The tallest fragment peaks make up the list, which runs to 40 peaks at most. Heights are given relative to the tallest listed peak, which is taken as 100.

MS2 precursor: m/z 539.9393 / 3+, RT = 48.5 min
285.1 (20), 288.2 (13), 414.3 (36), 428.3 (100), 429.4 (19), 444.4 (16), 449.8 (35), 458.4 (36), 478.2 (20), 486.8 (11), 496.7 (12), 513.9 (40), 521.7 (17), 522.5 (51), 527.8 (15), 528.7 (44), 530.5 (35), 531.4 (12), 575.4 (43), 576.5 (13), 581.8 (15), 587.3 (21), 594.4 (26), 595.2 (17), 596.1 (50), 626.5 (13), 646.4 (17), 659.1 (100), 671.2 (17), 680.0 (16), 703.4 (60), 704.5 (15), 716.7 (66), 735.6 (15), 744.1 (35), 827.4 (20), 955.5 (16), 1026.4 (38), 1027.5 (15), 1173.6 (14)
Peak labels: 288.2 (y5^2), 428.3 (y4), 429.4 (y4 isotope), 458.4 (b7^2), 486.8 (b8^2), 522.5 (b9^2), 530.5 (y10^2), 575.4 (y5), 576.5 (y5 isotope), 587.3 (b10-17^2 or b10-18^2), 594.4 (y11^2), 596.1 (b10^2), 646.4 (y6), 659.1 (y12^2), 680.0 (b12^2), 703.4 (y7), 704.5 (y7 isotope), 716.7 (y13^2), 744.1 (b13^2), 827.4 (b6-17)
Suggested sequence: WDEQREAGAFPAKI, probability 99%
Elemental formula: C73H108N20O22; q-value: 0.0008; Neutral mass: 1616.796 Da; Stretches of unproven order: R5-A7, P11-A12

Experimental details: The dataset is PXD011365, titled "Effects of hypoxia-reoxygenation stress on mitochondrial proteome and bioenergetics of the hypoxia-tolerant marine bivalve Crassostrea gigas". This one is from Magallana gigas. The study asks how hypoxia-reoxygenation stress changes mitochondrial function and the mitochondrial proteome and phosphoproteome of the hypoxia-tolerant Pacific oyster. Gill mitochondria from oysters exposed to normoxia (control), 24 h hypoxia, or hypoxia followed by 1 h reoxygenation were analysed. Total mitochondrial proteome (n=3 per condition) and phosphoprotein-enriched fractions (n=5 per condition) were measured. Sample conditions: material: gill mitochondria. Proteins were subjected to digestion with trypsin. Ions fragmented via CID. Fragments were measured at unit resolution, so match them within 0.5 m/z.